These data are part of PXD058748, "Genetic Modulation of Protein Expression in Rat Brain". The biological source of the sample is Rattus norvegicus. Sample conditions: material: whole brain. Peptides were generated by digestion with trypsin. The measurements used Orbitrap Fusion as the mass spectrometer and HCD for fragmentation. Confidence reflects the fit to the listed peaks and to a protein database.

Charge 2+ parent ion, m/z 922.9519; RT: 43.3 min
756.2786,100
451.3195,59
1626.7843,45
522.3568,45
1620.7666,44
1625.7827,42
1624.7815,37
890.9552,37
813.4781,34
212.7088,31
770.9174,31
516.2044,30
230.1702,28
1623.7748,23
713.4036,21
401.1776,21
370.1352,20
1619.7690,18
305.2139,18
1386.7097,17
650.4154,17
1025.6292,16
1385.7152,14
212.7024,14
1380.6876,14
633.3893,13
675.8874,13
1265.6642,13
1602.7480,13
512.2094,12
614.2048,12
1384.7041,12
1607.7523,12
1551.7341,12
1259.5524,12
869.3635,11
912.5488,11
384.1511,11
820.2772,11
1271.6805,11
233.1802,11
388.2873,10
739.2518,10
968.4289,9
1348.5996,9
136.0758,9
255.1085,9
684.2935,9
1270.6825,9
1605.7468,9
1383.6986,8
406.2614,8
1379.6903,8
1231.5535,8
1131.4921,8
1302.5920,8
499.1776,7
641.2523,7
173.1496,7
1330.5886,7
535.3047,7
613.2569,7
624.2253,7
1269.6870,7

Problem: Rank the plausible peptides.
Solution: [Acetyl]-M[Oxidation]DDREDLVYQAK[TMTpro]
P(correct): 99%

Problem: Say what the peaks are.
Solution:
136.0758 immonium Y
305.2139 cleaved tag
401.1776 internal-DRE
451.3195 y1
512.2094 b4-CH4SO
516.2044 internal-DDRE
522.3568 y2
633.3893 y3-NH3
641.2523 b5-CH4SO
650.4154 y3
713.4036 y9^2
756.2786 b6-CH4SO
770.9174 y10^2
813.4781 y4
820.2772 b6
869.3635 b7-CH4SO
890.9552 precursor-CH4SO^2
912.5488 y5
968.4289 b8-CH4SO
1025.6292 y6
1131.4921 b9-CH4SO
1259.5524 b10-CH4SO
1330.5886 b11-CH4SO

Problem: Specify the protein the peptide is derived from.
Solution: 14-3-3 protein epsilon (Ywhae, P62260), residues 1 to 12.

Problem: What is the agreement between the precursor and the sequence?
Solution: Taking 922.9546 as the calculated m/z, the error equals -2.9 ppm.

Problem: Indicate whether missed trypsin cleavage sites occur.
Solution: No cut occurred after R4, so the count is 1.